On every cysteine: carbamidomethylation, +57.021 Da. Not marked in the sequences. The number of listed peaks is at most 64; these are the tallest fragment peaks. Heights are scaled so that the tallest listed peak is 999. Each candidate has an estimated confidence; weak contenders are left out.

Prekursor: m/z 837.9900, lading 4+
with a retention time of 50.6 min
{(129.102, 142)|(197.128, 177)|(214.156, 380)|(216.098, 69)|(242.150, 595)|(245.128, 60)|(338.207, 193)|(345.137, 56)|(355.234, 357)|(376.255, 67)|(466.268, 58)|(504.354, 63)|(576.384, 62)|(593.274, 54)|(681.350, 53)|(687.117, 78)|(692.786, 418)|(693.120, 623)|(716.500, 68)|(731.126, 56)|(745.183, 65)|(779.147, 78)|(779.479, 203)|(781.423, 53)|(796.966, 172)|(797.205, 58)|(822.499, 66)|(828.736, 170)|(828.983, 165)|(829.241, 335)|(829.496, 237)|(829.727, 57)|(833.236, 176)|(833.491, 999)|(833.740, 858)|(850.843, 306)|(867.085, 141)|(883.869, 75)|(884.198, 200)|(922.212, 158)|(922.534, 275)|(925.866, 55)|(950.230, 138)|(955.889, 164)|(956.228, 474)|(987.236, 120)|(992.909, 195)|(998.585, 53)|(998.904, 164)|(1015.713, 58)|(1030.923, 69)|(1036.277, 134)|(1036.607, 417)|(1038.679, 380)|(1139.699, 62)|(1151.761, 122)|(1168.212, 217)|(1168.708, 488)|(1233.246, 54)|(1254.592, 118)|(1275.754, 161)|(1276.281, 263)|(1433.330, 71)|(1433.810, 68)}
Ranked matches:
1. QLLQTDVSQGSDPFVKIQLVHGLKLVKTKK at M+1 [0.90]
Mods: none
Theoretical neutral mass: 3346.9340 Da
Explained intensity: 74%
Bonds covered: 15 of 29
Fragment assignments:
mz,ion
376.255,y3
504.354,y4
716.500,y6
1151.761,y10
576.384,y10(2+)
867.085,y15(2+)
1038.679,y18(2+)
692.786,y18(3+)
731.126,y19(3+)
1139.699,y20(2+)
1168.212,y21(2+)
779.147,y21(3+)
1275.754,y23(2+)
850.843,y23(3+)
883.869,y24(3+)
922.212,y25(3+)
1433.330,y26(2+)
955.889,y26(3+)
998.585,y27(3+)
1036.277,y28(3+)
242.150,b2
355.234,b3
129.102,y1-H2O
338.207,b3-NH3
466.268,b4-NH3
681.350,b6-H2O
1254.592,b12-H2O
214.156,a2
833.236,prec-H2O(4+)
833.491,prec-NH3(4+)
216.098,internal SQ
245.128,internal PF
693.120,y18(3+) M+1
779.479,y21(3+) M+1
833.740,prec-NH3(4+) M+1
884.198,y24(3+) M+1
956.228,y26(3+) M+1
1036.607,y28(3+) M+1
1168.708,y21(2+) M+1

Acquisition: Species of origin: Homo sapiens. Digestion: trypsin. Fragmentation used: HCD.